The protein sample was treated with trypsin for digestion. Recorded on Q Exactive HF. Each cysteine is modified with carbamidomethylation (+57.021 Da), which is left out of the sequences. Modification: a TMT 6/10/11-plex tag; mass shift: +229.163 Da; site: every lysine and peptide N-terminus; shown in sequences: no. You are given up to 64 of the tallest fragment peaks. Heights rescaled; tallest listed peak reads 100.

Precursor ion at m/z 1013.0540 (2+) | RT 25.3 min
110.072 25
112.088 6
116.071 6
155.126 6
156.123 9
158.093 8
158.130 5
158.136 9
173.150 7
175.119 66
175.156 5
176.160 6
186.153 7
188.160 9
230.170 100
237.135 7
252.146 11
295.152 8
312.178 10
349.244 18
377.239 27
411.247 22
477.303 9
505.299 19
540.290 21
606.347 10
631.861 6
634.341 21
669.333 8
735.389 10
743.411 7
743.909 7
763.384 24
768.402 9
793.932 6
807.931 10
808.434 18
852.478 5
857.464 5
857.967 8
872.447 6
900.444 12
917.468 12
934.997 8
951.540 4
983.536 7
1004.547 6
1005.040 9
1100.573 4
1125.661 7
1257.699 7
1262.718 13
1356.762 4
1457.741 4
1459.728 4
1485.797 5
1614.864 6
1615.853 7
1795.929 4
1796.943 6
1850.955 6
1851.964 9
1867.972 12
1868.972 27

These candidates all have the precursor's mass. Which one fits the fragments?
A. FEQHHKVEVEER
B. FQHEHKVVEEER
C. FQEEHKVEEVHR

C, i.e. FQEEHKVEEVHR. The matched b and y ions number 4 for A, 4 for B and 20 for C.

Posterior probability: 0.99
Peaks accounted for: immonium H 110.072 | immonium R-NH3 112.088 | y1-NH3 158.093 | y1 175.119 | tag ion 230.170 | int(VH) 237.135 | y2-NH3 295.152 | y2 312.178 | a1 349.244 | b1 377.239 | y3 411.247 | a2 477.303 | b2 505.299 | y4 540.290 | a3 606.347 | y8^2 631.861 | b3 634.341 | y5 669.333 | a4 735.389 | b8^2 743.411 | b8^2 isotope 743.909 | b4 763.384 | y6 768.402 | b9^2 807.931 | b9^2 isotope 808.434 | b10^2 857.464 | b10^2 isotope 857.967 | a5 872.447 | b5 900.444 | y7 1125.661 | b6 1257.699 | y8 1262.718 | b7 1356.762 | b9 1614.864